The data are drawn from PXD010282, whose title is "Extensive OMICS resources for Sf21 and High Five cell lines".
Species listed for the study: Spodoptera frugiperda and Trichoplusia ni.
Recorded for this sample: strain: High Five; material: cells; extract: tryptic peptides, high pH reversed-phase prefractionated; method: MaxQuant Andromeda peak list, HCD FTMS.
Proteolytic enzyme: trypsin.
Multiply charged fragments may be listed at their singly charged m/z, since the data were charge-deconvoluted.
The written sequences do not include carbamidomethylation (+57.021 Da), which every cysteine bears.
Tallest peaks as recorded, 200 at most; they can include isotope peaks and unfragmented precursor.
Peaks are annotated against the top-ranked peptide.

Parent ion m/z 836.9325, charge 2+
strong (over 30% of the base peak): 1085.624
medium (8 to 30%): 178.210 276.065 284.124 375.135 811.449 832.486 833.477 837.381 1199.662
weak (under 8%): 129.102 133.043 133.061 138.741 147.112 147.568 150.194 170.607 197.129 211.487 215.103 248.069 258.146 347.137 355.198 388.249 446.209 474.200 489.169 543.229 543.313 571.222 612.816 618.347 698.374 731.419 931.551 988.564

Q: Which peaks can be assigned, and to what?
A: 147.112 [y1], 388.249 [y3], 618.347 [y5], 731.419 [y6], 832.486 [y7], 931.551 [y8], 988.564 [y9], 1085.624 [y10], 543.313 [y10²⁺], 1199.662 [y11], 215.103 [b2], 375.135 [b3], 474.200 [b4], 129.102 [y1-H2O], 258.146 [y2-NH3], 571.222 [b5-NH3], 347.137 [a3], 446.209 [a4], 248.069 [internal-N[+0.9840]C-CO], 276.065 [internal-N[+0.9840]C], 355.198 [internal-PGVT], 133.043 [imm C(cam)]

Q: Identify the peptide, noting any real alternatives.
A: VN[+0.9840]CVNPGVTLTELQK
Estimated probability: 98%